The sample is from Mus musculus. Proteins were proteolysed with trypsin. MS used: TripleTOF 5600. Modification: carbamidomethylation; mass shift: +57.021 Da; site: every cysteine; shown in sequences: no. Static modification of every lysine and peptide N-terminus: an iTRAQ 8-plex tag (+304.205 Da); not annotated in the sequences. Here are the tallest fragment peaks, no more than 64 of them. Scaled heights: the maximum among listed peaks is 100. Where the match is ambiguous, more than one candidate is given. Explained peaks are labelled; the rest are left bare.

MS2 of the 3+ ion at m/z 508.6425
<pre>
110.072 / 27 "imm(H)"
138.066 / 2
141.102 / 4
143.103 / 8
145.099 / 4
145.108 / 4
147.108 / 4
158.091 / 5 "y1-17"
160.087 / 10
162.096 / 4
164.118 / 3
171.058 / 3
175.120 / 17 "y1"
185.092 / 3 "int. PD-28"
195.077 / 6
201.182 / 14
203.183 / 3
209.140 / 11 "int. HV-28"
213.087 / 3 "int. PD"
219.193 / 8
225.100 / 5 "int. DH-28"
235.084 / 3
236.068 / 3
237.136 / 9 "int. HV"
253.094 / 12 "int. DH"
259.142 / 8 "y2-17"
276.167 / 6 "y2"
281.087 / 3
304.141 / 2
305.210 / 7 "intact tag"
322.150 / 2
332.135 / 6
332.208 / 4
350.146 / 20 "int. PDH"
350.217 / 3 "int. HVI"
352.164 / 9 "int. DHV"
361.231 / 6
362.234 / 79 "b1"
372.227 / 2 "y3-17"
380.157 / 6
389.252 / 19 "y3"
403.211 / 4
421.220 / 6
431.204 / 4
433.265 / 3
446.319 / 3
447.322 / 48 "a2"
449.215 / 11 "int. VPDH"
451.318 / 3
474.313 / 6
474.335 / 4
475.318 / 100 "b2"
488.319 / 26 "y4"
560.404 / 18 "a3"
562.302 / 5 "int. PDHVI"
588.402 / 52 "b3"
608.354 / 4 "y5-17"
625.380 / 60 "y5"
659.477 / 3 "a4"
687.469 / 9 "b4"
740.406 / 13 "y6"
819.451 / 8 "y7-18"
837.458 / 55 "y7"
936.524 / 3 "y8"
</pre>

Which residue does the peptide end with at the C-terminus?
R = arginine.

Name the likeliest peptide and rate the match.
GLLVPDHVITR, almost certain

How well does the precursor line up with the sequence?
Computed m/z 508.6452, giving -5.3 ppm error.